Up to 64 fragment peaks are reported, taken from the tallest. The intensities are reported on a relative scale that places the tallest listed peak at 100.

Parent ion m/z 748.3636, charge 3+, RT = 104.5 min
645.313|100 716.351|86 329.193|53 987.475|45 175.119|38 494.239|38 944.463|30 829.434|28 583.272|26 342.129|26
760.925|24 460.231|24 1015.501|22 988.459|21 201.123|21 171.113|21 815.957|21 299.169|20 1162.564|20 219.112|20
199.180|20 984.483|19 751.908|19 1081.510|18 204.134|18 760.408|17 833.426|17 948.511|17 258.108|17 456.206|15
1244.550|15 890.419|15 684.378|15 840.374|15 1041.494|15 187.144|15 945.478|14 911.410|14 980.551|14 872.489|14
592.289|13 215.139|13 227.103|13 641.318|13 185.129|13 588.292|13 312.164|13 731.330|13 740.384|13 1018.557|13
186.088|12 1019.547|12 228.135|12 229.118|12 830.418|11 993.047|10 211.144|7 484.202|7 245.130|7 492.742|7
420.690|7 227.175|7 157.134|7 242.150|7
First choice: GLPEDAAVQEAFADLAGQMPGR [high]
PTMs: none
Calculated mass: 2242.0688 Da
Intensity explained: 56%
Measured neutral mass: 2242.069 Da
Matched peaks: y1 175.119; y3 329.193; y4 460.231; y5 588.292; y6 645.313; y7 716.351; y8 829.434; y9 944.463; y10 1015.501; y11 1162.564; y19^2 988.459; b2 171.113; b6 583.272; b11 1081.510; y3-17 312.164; LA-28 internal 157.134; LA internal 185.129; GQ internal 186.088; DL-28 internal 201.123; LP internal 211.144; AF internal 219.112; PE internal 227.103; VQ internal 228.135; DL internal 229.118; AAV internal 242.150; QE internal 258.108; AVQ internal 299.169; PED internal 342.129; PEDAA internal 484.202

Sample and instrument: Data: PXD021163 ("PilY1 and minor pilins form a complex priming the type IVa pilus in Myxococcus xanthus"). Origin (species): Myxococcus xanthus DK 1622. Conditions of this sample: strain: DK1622 derivative. The digestion used trypsin. Acquisition was done on Q Exactive.